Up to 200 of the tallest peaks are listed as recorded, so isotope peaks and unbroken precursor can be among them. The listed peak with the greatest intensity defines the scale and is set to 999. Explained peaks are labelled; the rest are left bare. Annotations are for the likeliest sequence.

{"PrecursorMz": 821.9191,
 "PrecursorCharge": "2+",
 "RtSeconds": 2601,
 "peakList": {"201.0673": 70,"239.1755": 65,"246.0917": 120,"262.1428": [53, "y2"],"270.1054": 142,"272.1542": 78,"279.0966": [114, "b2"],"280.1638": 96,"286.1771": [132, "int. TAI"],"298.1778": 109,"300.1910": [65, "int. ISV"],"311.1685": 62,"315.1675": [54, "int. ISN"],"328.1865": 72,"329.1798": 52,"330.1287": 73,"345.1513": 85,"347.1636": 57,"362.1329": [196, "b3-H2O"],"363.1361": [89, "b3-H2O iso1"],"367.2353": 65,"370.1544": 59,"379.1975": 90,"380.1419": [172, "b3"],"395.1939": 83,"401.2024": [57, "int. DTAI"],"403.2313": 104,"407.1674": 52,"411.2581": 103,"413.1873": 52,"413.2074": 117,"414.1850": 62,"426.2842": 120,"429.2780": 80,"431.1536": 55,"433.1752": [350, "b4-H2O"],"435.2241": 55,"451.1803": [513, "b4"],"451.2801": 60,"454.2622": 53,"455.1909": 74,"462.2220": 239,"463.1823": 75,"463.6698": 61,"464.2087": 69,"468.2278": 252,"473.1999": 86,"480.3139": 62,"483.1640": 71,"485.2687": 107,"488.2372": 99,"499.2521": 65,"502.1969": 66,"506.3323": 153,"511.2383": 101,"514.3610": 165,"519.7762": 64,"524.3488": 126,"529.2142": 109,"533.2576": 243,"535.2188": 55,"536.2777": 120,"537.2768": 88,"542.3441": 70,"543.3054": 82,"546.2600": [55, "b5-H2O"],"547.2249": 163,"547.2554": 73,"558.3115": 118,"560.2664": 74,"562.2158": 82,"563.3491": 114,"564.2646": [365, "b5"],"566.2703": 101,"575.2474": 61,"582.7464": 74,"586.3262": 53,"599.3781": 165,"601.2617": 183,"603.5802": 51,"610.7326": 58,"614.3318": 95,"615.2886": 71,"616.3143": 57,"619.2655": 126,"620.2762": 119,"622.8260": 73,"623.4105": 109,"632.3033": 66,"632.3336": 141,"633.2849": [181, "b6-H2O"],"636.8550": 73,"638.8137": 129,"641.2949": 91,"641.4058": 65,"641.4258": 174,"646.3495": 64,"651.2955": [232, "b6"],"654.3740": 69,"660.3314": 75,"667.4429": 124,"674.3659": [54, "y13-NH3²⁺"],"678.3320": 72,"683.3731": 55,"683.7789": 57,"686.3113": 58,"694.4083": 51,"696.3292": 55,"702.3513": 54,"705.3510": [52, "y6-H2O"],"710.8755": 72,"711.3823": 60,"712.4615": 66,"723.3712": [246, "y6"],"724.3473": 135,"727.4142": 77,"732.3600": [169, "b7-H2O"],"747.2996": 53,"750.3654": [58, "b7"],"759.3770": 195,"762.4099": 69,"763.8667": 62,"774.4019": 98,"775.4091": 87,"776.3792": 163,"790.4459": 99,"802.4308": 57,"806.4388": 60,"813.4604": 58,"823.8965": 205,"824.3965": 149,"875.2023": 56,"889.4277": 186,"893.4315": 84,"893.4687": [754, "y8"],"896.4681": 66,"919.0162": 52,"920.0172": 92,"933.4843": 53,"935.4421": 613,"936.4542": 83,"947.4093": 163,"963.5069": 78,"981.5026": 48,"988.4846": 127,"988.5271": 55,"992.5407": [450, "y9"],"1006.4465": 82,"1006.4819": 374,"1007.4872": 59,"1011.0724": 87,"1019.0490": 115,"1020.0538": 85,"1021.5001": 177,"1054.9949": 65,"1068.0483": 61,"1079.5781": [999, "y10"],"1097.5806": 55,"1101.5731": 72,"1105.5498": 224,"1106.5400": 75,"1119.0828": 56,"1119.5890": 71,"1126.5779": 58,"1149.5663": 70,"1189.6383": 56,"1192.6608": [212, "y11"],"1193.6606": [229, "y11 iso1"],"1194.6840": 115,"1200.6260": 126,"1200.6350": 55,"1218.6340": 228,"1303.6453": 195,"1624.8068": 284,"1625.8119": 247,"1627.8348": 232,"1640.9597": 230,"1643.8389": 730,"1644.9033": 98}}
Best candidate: YDTAISVGISNIFDK
Assignment confidence: near certain
Modifications: none | Formula: C74H115N17O25 | Calculated mass: 1641.8250 Da | Mass error: -0.8 ppm | Bond coverage: 8 of 14 | Source protein: TonB-dependent outer membrane receptor (CCNA_01695, A0A0H3C771) | Position in protein: 923-937 | Organism: Caulobacter vibrioides | Precursor neutral mass: 1641.824 Da

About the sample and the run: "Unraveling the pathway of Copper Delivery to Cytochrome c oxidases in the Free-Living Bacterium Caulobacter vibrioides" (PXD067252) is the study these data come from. Biological source: Caulobacter vibrioides NA1000. The sample: strain: NA1000; material: whole cells. Cleavage enzyme: trypsin. For these measurements the instrument was timsTOF Pro.